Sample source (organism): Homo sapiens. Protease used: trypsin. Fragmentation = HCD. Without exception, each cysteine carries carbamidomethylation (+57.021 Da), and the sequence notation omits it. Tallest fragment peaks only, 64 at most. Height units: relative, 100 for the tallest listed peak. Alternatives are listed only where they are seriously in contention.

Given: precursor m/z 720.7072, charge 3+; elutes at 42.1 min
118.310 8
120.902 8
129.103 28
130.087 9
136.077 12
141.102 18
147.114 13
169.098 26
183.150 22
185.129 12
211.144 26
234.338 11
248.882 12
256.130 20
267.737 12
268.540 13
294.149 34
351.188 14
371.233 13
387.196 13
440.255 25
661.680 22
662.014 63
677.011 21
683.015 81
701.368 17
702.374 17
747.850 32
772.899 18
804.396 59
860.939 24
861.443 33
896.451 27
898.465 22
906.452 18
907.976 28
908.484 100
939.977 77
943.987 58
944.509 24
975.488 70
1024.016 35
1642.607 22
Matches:
  LPASALLGEENKGFYYIM(ox)K (prob. 0.99)
Modifications: oxidation on M18 | Intensity explained: 54% | Backbone bonds with an ion: 9 of 18 | Protein: Long-chain specific acyl-CoA dehydrogenase, mitochondrial (ACADL, P28330) | Protein's organism: Homo sapiens | Observed mass: 2159.100 Da
Matched peaks: 129.10 y1-H2O, 130.09 y1-NH3, 136.08 imm. Y, 147.11 y1, 183.15 a2, 211.14 b2, 256.13 int(PAS), 294.15 y2, 440.26 b5, 683.02 y18+++, 747.85 y12++, 804.40 y13++, 860.94 y14++, 861.44 y14++ isotope, 896.45 y15++, 907.98 y16-CH4SO++, 939.98 y16++, 975.49 y17++, 1024.02 y18++